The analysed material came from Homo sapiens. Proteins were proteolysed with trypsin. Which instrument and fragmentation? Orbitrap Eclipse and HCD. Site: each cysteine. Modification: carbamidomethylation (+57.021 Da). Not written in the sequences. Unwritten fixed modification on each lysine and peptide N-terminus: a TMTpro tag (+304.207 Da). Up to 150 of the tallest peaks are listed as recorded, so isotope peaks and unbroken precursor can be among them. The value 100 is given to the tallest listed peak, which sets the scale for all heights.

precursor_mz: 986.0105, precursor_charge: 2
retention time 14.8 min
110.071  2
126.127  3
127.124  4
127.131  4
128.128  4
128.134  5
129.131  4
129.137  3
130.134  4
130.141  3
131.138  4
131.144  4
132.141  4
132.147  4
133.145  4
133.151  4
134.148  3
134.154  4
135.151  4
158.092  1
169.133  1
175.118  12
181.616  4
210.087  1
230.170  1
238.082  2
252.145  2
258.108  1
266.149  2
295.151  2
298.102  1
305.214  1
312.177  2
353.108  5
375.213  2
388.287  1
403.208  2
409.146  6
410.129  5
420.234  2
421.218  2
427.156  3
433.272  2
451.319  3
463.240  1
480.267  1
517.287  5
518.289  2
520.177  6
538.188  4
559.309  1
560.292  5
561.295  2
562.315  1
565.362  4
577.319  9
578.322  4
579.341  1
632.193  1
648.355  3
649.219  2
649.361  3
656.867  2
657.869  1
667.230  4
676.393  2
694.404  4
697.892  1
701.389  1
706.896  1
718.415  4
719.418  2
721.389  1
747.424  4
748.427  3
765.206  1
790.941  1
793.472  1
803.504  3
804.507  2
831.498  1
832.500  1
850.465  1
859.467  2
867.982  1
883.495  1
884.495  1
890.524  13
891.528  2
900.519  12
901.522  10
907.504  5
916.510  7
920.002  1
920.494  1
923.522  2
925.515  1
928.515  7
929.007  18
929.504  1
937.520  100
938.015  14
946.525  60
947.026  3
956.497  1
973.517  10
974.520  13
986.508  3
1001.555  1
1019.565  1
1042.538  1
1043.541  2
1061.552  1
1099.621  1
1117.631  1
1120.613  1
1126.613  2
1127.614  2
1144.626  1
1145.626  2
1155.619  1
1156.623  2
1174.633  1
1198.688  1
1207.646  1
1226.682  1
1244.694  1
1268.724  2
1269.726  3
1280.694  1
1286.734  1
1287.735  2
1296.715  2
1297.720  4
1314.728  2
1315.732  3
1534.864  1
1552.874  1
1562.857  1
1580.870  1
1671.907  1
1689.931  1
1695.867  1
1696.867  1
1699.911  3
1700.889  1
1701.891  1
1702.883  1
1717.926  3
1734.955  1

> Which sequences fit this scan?
QERLS[Phospho]PEVAPPAHR (99%)

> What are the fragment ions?
imm. H	110.071
reporter ion	126.127
reporter ion	127.124
reporter ion	127.131
reporter ion	128.128
reporter ion	128.134
reporter ion	129.131
reporter ion	129.137
reporter ion	130.134
reporter ion	130.141
reporter ion	131.138
reporter ion	131.144
reporter ion	132.141
reporter ion	132.147
reporter ion	133.145
reporter ion	133.151
reporter ion	134.148
reporter ion	134.154
reporter ion	135.151
y(1)-NH3	158.092
y(1)	175.118
y(2)-NH3	295.151
cleaved tag	305.214
y(2)	312.177
b(1)	433.272
y(4)-NH3	463.240
y(4)	480.267
y(5)-NH3	560.292
y(5)-NH3 13C	561.295
b(2)	562.315
y(5)	577.319
y(5) 13C	578.322
y(6)	648.355
y(6) 13C	649.361
b(3)-NH3	701.389
b(3)	718.415
b(3) 13C	719.418
y(7)	747.424
y(7) 13C	748.427
a(4)	803.504
a(4) 13C	804.507
b(4)	831.498
b(4) 13C	832.500
b(5)-H3PO4	900.519
b(5)-H3PO4 13C	901.522
y(9)-NH3	956.497
y(9)	973.517
y(10)-H3PO4	1042.538
b(7)-H3PO4	1126.613
b(7)-H3PO4 13C	1127.614
y(11)-H3PO4	1155.619
b(9)-H3PO4	1296.715